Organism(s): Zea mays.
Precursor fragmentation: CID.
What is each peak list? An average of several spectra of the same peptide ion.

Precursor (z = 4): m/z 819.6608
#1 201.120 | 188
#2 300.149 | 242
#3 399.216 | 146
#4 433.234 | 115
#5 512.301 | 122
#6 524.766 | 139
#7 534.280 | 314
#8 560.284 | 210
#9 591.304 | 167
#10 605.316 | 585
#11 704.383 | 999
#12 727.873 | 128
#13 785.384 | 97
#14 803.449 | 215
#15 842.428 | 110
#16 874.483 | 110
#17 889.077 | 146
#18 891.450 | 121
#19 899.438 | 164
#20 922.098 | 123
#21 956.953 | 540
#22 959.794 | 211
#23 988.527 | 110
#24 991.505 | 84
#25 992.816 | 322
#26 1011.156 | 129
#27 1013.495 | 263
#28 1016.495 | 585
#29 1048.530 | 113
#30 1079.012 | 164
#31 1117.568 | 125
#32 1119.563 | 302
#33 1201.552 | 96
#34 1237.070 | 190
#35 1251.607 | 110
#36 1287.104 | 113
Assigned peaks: 704.383 = y7, 1016.495 = y29+++, 605.316 = y6, 956.953 = y18++, 992.816 = y28+++, 534.280 = y5, 1119.563 = b11, 1013.495 = y19++, 300.149 = b3, 803.449 = y8, 959.794 = y27+++, 560.284 = b11++, 1237.070 = b23++, 201.120 = a2, 1079.012 = y20++, 899.438 = y17++, 889.077 = y25+++, 399.216 = b4, 524.766 = b10++, 727.873 = y14++, 1117.568 = y11, 922.098 = y26+++, 512.301 = b5, 433.234 = y4, 1048.530 = b10, 874.483 = y9, 988.527 = y10, 785.384 = y15++, 1201.552 = b22++, 991.505 = b9
Peptide candidates: {"DLAVLVHDQGAMIDDIDSHIENAVVATSQAK": 0.99}
PTMs: none
Monoisotopic mass: 3274.6140 Da
Share of listed intensity explained: 91%
Cleavages seen: 21 of 30
Order taken from the database: D1-L2, H7-Q9, D15-I16, S18-I20, S28-K31